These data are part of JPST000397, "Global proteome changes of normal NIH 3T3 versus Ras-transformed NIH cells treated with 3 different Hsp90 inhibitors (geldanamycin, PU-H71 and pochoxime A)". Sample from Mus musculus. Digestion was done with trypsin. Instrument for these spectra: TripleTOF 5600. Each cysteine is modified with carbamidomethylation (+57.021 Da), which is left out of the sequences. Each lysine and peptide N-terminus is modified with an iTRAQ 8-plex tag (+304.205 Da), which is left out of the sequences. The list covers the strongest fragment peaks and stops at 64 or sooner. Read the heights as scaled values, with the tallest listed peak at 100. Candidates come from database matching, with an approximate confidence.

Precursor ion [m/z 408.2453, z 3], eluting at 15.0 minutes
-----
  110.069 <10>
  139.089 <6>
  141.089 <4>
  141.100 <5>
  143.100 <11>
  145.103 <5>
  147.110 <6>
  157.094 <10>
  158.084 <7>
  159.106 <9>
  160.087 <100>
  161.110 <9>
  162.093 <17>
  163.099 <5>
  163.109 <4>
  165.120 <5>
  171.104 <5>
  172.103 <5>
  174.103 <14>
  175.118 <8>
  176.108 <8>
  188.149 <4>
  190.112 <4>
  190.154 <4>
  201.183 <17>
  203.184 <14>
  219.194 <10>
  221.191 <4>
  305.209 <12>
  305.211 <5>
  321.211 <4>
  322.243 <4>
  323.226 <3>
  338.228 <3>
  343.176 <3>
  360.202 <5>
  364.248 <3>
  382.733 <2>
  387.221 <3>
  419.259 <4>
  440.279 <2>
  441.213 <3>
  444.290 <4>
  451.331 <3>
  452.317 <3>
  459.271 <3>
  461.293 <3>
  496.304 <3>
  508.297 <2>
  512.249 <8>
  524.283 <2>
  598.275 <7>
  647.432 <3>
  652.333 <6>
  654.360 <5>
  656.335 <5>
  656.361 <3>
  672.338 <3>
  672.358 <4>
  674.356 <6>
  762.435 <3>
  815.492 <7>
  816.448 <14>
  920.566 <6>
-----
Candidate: RVGFVGAGR, 90%
Molecular formula: C47[13C]7H91N18[15N]O13 | Mass error: -8.8 ppm | Matched intensity: 7% | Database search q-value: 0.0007 | Organism: Mus musculus | Order taken from the database: V2-F4
Fragment assignments:
| m/z | ion |
|---|---|
| 175.12 | y1 |
| 343.18 | y4-NH3 |
| 360.20 | y4 |
| 382.73 | b4(2+) |
| 459.27 | y5 |
| 496.30 | b7(2+) |
| 762.44 | y8 |
| 920.57 | b6 |